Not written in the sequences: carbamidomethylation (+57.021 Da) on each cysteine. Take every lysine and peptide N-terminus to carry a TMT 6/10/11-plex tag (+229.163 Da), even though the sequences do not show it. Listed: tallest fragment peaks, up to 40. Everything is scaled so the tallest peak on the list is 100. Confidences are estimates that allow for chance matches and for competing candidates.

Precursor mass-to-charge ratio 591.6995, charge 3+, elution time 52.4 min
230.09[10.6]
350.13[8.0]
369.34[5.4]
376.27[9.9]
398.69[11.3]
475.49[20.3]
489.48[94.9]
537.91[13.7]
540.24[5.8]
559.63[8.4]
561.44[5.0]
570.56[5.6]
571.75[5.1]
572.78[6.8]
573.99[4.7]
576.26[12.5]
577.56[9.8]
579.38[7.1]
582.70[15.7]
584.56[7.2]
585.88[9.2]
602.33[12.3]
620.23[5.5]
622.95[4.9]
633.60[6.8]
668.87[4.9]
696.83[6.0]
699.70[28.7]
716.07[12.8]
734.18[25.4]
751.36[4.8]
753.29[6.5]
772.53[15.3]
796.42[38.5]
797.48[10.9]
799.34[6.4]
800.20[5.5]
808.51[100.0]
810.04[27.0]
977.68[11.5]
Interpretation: LNYKPPPQ(deam)K 98%
Elemental formula: C75[13C]12H140N15[15N]3O20 | Calculated mass: 1772.0805 Da | Mass error: -2.2 ppm | Bonds covered: 6 of 8 | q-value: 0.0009 | From protein: Rho GDP-dissociation inhibitor 2 (ARHGDIB, P52566) | Protein positions: 22-30 | Order not fixed by the main ion series: N2-Y3, P7-Q8
Annotated peaks: 350.13 (y4(2+)), 376.27 (y1), 398.69 (y5(2+)), 489.48 (b4(2+)), 537.91 (b5(2+)), 577.56 (y6(2+) or b6-H2O(2+)), 585.88 (prec-H2O(3+)), 602.33 (y3), 620.23 (b3), 699.70 (b8(2+)), 716.07 (y8(2+)), 796.42 (y5), 797.48 (y5 M+1), 977.68 (b4)

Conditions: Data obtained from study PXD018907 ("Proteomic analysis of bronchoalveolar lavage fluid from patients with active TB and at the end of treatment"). The origin of the sample is Homo sapiens. Exploratory study of the host proteome in bronchoalveolar lavage fluid supernatant from tuberculosis patients, comparing active pretreatment TB cases with clinically cured patients at the end of standard 6-month therapy (one of whom later relapsed). All ten patient samples were multiplexed in a single TMT 10-plex set and fractionated into 10 fractions before LC-MS. Recorded for this sample: material: bronchoalveolar lavage fluid supernatant; mixed groups: active TB pretreatment and end of treatment in one TMT set; extract: albumin and IgG depleted, C18 StageTip fractionated peptides; fraction: fraction 8. Protease for the digest: trypsin. Note that the data were acquired on Orbitrap Fusion Lumos with CID fragmentation. Fragment tolerance: 0.5 m/z.